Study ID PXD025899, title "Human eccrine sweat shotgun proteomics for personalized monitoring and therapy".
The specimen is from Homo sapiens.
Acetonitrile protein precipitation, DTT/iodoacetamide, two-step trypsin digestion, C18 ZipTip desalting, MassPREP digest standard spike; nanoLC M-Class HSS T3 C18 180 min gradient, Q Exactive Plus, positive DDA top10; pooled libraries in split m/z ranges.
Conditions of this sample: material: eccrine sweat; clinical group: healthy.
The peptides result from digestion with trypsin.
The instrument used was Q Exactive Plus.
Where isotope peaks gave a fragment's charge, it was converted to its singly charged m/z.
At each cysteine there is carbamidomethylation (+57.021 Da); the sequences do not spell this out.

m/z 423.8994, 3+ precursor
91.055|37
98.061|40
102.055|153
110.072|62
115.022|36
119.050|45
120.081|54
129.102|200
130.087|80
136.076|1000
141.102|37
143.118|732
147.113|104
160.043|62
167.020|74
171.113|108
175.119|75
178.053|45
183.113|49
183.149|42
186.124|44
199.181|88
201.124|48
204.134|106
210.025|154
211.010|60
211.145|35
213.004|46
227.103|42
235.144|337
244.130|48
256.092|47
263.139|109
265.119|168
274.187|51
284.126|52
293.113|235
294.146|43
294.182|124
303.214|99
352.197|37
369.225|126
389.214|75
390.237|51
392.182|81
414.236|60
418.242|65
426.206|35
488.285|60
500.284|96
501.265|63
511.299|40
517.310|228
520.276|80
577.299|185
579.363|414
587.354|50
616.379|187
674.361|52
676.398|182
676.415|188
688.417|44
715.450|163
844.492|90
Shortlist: {"YVYEVVVDRK": "firm, 99%"}
Modifications: none
Precursor error: -0.1 ppm
Intensity explained: 41%
Bonds covered: 8 of 9
Organism: Homo sapiens
Neutral mass: 1268.676 Da
Peptide ends: one end was not made by the enzyme
Ion assignments:
imm. Y 136.076
a2 235.144
y4 517.310
y1-H2O 129.102
y5 616.379
y6 715.450
imm. E 102.055
b2 263.139
y1 147.113
y2 303.214
y4-NH3 500.284
y7 844.492
int. VYE 392.182
y1-NH3 130.087
y3 418.242
y7-NH3^2+ 414.236
b3 426.206